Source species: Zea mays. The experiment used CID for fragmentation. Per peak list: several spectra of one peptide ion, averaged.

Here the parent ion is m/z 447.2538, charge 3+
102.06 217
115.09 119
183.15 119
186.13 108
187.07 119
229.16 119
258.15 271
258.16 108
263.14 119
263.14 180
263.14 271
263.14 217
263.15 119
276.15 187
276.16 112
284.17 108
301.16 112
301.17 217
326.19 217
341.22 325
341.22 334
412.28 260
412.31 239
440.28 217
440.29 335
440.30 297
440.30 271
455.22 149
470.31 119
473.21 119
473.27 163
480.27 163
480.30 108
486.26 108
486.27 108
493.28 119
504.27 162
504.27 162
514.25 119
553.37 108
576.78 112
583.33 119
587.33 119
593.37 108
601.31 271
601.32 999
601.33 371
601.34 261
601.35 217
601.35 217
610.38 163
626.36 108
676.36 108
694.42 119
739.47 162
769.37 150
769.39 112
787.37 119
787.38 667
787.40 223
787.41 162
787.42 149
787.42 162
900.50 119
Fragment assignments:
y2-H2O: 258.15
y2: 276.15
y5^2: 301.16
b3: 341.22
a4: 412.28
b4: 440.28
y4-H2O: 486.26
y4: 504.27
b5: 553.37
b6-NH3: 593.37
y5: 601.32
b6: 610.38
y7-H2O: 769.37
y7: 787.38
Interpretation: IINVIGEPIDEK
Estimated confidence: near certain
Close rivals: none in contention
PTMs: none
Calculated monoisotopic mass: 1338.7395 Da
Protein match: ATP synthase subunit beta, mitochondrial (ATPB, P19023)
Position in protein: 166-177
Order not shown by the fragments: I1-N3, I9-D10, E11-K12